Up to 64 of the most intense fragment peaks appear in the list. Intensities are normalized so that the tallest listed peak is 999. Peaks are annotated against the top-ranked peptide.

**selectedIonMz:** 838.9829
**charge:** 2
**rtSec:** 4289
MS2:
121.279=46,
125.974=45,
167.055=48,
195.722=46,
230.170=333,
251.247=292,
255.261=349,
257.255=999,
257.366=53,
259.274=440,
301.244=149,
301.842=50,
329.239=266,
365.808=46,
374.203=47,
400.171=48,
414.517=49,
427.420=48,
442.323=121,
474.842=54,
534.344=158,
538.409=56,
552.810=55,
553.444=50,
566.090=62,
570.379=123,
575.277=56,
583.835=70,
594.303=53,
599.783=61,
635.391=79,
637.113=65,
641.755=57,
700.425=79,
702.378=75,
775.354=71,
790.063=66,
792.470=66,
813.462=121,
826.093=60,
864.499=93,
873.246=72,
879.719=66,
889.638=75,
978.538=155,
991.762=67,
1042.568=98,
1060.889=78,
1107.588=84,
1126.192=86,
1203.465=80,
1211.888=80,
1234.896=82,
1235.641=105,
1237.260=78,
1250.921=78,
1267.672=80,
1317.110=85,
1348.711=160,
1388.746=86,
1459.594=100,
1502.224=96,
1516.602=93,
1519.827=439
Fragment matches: y3 = 534.34; y4 = 635.39; y6 = 864.50; y7 = 978.54; y8 = 1107.59; y9 = 1235.64; y10 = 1348.71; b1 = 329.24; b2 = 442.32; b3 = 570.38; b5 = 813.46; b7 = 1042.57; a1 = 301.24; whole tag = 230.17
Proposed sequence: [TMT6plex]-VIQENQTTGTK[TMT6plex]
Reliability: 0.99
Alternative assignments: none found
Modified residues: a TMT 6/10/11-plex tag on the N-terminus and a TMT 6/10/11-plex tag on K11
Chemical formula: C66[13C]8H127N17[15N]2O24
Calculated mass: 1675.9510 Da
Precursor error: +0.1 ppm
Matched intensity: 27%
Cleavages seen: 7 of 10
Order not fixed by the main ion series: Q6-T7, G9-K11

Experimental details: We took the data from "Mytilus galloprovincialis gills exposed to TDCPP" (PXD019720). Taxonomy: Mytilus galloprovincialis. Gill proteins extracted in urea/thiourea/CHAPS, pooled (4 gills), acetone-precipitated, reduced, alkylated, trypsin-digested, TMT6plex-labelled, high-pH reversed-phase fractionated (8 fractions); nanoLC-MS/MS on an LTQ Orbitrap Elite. The sample: run type: fraction series; material: gills; mixed conditions: control, solvent control (acetone) and TDCPP 10 µg/L at 7 and 28 days; extract: high pH reversed-phase peptide fraction; fraction: fraction 4. Enzymatic digestion was performed using trypsin. Tandem mass spectra were obtained on LTQ Orbitrap Elite.